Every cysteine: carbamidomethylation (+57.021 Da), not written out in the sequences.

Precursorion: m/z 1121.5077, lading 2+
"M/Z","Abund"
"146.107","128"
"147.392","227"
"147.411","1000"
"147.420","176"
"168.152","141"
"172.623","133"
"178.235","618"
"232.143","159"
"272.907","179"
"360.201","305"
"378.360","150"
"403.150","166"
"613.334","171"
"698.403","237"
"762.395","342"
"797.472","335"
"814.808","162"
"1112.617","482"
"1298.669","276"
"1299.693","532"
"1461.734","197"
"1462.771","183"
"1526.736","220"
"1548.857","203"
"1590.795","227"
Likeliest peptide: GSEENAEYWDTVVGM[Oxidation]VVQGR
Conf.: 60%
Also possible: something unlisted 40%
Fragment assignments:
232.143: y2
360.201: y3
762.395: y7
403.150: b4
1590.795: y14-CH4SO

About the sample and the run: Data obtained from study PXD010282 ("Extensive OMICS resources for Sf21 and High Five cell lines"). Organisms in this study: Spodoptera frugiperda and Trichoplusia ni. Sample conditions: strain: High Five; material: cells; extract: tryptic peptides, high pH reversed-phase prefractionated; method: MaxQuant Andromeda peak list, HCD FTMS. Protein digestion was performed with trypsin. Note that fragments of known charge are reported as if singly charged.